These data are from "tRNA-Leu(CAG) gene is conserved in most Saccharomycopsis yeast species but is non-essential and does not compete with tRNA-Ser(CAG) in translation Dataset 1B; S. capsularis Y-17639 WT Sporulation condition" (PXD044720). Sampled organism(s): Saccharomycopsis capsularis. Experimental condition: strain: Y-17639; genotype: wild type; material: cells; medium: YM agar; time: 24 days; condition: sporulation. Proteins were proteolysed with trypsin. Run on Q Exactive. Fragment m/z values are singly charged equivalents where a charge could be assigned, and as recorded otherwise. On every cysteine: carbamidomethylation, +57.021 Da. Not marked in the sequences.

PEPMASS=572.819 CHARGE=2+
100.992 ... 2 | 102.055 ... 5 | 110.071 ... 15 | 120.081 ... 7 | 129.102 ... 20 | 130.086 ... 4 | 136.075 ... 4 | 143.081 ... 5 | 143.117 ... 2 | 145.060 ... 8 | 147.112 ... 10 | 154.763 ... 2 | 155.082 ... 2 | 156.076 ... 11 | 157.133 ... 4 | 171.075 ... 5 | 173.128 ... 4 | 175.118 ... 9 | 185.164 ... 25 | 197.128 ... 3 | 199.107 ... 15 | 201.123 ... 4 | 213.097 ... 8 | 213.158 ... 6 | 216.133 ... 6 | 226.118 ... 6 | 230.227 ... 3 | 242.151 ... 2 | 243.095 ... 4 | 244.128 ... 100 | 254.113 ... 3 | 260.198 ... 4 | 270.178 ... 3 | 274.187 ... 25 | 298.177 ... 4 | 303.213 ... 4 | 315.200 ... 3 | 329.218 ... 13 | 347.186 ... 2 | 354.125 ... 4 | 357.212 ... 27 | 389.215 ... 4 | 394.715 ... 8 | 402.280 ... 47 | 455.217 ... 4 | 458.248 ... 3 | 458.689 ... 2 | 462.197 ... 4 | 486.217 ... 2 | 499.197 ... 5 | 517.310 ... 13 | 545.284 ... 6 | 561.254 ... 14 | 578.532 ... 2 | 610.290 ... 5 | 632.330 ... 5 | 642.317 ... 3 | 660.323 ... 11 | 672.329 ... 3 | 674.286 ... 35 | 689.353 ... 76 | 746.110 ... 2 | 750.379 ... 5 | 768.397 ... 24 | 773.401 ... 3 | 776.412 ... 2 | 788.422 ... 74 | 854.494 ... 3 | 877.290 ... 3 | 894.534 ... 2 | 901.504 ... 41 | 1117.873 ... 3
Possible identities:
- SGVIVGDDVRK, probability 99%
Calculated monoisotopic mass: 1143.6248 Da | Share of listed intensity explained: 62% | Source protein: Fructose-bisphosphate aldolase (DASC09_045880, A0AAV5QQR6) | Residues: 11-21 | Residues whose order the peaks leave open: S1-G2
Peaks accounted for: b3 at 244.13 | y6 at 689.35 | y7 at 788.42 | y3 at 402.28 | y8 at 901.50 | b4 at 357.21 | int VI-CO at 185.16 | y1-H2O at 129.10 | a4 at 329.22 | y4 at 517.31 | y1 at 147.11 | y7(2+) at 394.72 | b2 at 145.06 | int VI at 213.16 | a3 at 216.13 | b3-H2O at 226.12 | y5 at 632.33 | y2 at 303.21 | y1-NH3 at 130.09 | y6-NH3 at 672.33 | int GVI at 270.18